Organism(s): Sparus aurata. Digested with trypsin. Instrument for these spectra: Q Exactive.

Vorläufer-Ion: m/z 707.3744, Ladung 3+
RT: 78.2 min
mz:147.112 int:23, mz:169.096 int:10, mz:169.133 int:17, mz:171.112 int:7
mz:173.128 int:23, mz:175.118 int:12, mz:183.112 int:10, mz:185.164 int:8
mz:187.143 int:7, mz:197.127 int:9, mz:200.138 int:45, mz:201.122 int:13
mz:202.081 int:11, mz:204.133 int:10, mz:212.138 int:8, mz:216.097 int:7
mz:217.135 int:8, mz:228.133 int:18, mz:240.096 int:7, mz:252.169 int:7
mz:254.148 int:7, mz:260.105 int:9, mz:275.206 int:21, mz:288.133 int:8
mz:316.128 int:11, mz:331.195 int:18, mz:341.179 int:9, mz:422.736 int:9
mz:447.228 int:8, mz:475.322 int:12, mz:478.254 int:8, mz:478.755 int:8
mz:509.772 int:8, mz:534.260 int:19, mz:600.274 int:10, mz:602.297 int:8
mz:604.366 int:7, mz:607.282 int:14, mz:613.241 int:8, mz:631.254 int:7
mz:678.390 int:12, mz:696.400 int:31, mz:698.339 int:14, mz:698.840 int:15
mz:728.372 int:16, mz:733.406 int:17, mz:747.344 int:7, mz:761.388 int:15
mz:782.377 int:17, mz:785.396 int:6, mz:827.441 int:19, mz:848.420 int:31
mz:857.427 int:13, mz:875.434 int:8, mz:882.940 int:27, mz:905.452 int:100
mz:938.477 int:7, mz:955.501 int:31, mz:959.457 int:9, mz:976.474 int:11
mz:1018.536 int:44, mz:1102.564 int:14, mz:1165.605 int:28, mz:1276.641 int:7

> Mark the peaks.
y1 +K = 147.112, y2 +K = 275.206, y4 +TV = 475.322, y5 +E = 604.366, y6 +E = 733.406, y8 +GD = 905.452, y9 +L = 1018.536, y9^2+ = 509.772, y10 +F = 1165.605, y16^2+ = 882.940, b2 +NL = 228.133, b7 = 696.400, b8 +M = 827.441, b9 +Q = 955.501, b9^2+ = 478.254, b10 +F = 1102.564, y11-NH3 = 1276.641, b7-H2O = 678.390, b9-NH3 = 938.477, a2 = 200.138, internal-PV-CO = 169.133, internal-LG = 171.112, internal-TV-CO = 173.128, internal-TV-H2O = 183.112, internal-PV = 197.127, internal-TV = 201.122, internal-PVG = 254.148, internal-MQ = 260.105, internal-PVGS = 341.179, internal-PVGSMQ = 600.274, b9^2+ iso1 = 478.755

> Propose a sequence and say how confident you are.
1) NLKPVGSMQFLGDEETVKK: 0.99

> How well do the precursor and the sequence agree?
Since the calculated m/z is 707.3734, the error works out to +1.4 ppm.

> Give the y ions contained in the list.
y1, y2, y4, y5, y6, y8, y9, y10 and y16.

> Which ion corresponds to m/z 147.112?
The signal at m/z 147.112 is annotated y1: the last residue (K), charge 1+.

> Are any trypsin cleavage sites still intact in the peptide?
The count is 1, after K18.